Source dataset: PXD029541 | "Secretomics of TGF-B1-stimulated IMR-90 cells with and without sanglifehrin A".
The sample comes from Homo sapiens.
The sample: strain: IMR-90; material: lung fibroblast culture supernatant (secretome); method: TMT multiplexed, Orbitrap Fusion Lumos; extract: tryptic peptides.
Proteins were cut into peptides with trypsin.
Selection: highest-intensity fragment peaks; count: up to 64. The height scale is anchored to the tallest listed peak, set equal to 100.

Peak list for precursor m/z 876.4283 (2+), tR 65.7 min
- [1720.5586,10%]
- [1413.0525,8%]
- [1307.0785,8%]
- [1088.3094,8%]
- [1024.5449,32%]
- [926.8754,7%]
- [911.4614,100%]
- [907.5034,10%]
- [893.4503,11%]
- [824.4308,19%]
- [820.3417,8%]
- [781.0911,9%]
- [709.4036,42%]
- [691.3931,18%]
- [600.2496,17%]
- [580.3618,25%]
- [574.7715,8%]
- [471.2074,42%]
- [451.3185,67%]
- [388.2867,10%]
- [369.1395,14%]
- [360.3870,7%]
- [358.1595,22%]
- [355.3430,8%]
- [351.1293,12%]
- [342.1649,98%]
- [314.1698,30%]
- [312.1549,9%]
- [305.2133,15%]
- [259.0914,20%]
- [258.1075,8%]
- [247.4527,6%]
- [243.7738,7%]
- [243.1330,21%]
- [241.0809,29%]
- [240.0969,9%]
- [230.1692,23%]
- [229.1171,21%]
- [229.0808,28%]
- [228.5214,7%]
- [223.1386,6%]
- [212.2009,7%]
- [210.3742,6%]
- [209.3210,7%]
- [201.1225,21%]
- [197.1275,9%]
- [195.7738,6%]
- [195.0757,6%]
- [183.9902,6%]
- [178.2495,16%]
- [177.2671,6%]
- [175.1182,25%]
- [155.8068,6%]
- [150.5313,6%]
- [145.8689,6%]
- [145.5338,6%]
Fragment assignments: y1 (451.3185), y2 (580.3618), y3 (709.4036), y4 (824.4308), y5 (911.4614), y6 (1024.5449), b2 (229.0808), b3 (342.1649), b4 (471.2074), b5 (600.2496), y3-18 (691.3931), y5-18 (893.4503), a3 (314.1698), internal-LS (201.1225), internal-DL (229.1171), internal-EQ-18 (240.0969), internal-EE-18 (241.0809), internal-LE (243.1330), internal-EQ (258.1075), internal-EE (259.0914), internal-DLE (358.1595), tag ion (305.2133)
Sequences that fit:
1. (+42.01)-ADLEEQLSDEEK(+304.21), 99%
Modifications: acetylation on the N-terminus and a TMTpro tag on K12
Precursor mass error: -0.7 ppm
Explained intensity: 70%
Cleavages seen: 10 of 11
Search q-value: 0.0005
From protein: F-actin-capping protein subunit alpha-2 (CAPZA2, P47755)
Species: Homo sapiens
Measured neutral mass: 1750.842 Da